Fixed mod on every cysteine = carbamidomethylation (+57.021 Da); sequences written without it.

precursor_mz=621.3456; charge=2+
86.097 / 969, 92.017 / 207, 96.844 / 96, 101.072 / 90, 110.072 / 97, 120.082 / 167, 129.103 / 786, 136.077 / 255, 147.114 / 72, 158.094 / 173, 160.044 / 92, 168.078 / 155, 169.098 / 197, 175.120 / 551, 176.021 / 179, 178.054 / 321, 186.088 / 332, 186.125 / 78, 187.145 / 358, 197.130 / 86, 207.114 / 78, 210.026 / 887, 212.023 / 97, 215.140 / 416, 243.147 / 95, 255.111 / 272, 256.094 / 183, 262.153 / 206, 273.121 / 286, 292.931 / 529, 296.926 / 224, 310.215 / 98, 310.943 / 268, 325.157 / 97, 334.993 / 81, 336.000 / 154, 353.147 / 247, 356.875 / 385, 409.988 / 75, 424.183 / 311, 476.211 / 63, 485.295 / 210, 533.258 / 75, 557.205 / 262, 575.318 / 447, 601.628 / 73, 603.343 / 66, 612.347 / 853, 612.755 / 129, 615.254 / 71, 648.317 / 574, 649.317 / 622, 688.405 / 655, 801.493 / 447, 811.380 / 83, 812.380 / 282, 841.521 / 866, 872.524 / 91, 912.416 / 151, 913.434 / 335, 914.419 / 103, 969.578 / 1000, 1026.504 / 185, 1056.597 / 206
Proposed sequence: QGSPALLSEIAR
Posterior probability: 0.99
Not ruled out: none close
Chemical formula: C53H92N16O18; Calculated monoisotopic mass: 1240.6776 Da; Precursor mass error: -0.7 ppm; Bond coverage: 7 of 11; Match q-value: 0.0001
Assigned peaks:
| m/z | ion |
|---|---|
| 86.097 | immonium L/I |
| 101.072 | a1 |
| 158.094 | a2 |
| 168.078 | b2-H2O |
| 169.098 | int. PA |
| 175.120 | y1 |
| 186.088 | b2 |
| 255.111 | b3-H2O |
| 256.094 | b3-NH3 |
| 273.121 | b3 |
| 353.147 | b4-NH3 |
| 424.183 | b5-NH3 |
| 485.295 | y9++ |
| 575.318 | y5 |
| 612.347 | p-H2O++ |
| 688.405 | y6 |
| 801.493 | y7 |
| 872.524 | y8 |
| 969.578 | y9 |

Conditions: Protease for the digest: trypsin. MS used: Q Exactive.